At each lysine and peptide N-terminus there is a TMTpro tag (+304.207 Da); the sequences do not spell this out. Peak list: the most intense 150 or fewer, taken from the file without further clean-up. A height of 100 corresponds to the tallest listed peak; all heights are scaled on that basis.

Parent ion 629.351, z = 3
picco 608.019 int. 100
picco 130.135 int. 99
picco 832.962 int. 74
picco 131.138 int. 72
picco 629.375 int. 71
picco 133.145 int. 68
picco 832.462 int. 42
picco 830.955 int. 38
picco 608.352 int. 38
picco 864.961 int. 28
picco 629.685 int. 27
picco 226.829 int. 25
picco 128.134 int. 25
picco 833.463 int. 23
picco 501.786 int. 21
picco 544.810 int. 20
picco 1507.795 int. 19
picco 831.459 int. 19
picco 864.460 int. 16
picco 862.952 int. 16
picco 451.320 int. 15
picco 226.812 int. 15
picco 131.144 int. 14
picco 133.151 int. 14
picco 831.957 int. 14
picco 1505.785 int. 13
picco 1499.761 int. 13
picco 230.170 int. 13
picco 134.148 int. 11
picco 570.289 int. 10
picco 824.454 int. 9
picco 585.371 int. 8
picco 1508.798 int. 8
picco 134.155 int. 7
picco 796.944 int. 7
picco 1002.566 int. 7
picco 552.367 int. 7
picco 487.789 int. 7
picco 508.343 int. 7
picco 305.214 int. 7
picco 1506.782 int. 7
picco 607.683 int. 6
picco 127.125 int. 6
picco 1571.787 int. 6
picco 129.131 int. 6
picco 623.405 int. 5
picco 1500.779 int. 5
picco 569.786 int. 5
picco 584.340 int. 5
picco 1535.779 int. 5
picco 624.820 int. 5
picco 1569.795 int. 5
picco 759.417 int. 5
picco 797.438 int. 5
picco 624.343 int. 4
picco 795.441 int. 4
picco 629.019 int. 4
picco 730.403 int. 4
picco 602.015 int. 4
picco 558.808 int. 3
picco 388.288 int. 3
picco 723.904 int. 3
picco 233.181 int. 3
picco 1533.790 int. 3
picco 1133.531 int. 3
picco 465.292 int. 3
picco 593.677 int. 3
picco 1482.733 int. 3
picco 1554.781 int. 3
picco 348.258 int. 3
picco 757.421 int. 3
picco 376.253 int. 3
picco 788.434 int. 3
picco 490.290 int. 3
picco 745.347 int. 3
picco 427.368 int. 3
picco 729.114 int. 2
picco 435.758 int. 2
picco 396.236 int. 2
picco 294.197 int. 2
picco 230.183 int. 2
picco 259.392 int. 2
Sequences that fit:
* ANQRLDNM[Oxidation]ATK	0.90
Matched intensity: 45%; Bonds covered: 7 of 10; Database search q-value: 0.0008
Interpreted peaks: reporter = 127.125; reporter = 128.134; reporter = 129.131; reporter = 130.135; reporter = 131.138; reporter = 131.144; reporter = 133.145; reporter = 133.151; reporter = 134.148; reporter = 134.155; cleaved tag = 305.214; a1 = 348.258; b1 = 376.253; b5-NH3++ = 435.758; y1 = 451.320; b2 = 490.290; b6++ = 501.786; y2 = 552.367; b7++ = 558.808; prec-CH4SO+++ = 608.019; prec-CH4SO+++ isotope = 608.352; y3 = 623.405; b4-NH3 = 757.421; b6 = 1002.566

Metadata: Protease: trypsin. Measured on Orbitrap Fusion Lumos.